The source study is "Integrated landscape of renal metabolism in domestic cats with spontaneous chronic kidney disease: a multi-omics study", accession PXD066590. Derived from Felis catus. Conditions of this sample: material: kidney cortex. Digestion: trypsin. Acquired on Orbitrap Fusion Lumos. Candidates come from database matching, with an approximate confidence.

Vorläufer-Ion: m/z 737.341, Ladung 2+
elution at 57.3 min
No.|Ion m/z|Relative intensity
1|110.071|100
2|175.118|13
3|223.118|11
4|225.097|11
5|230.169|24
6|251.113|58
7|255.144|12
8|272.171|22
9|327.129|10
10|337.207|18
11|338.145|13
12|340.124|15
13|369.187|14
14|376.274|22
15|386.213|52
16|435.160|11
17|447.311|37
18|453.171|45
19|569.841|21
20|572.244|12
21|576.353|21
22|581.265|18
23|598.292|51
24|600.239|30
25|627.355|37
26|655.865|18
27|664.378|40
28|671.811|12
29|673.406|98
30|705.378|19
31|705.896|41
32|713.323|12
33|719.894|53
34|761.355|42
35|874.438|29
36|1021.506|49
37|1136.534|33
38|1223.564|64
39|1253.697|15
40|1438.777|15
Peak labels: 175.118 [y1], 272.171 [y2], 386.213 [y3], 598.292 [y5], 761.355 [y6], 874.438 [y7], 1021.506 [y8], 1136.534 [y9], 1223.564 [y10], 251.113 [b2], 338.145 [b3], 453.171 [b4], 600.239 [b5], 713.323 [b6], 255.144 [y2-NH3], 369.187 [y3-NH3], 581.265 [y5-NH3], 671.811 [y11-H2O++], 435.160 [b4-H2O], 223.118 [a2], 572.244 [a5], 225.097 [HS internal], 327.129 [PDN internal], 340.124 [HSD internal], 110.071 [Imm-H]
Peptide: (ac)-AHSDFLYPDNPR [very strong, 99%]
Formula: C66H92N18O21
Calculated mass: 1472.6684 Da
Bond coverage: 9 of 11
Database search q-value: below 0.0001
Organism: Felis catus
Residues whose order the peaks leave open: A1-H2, P8-D9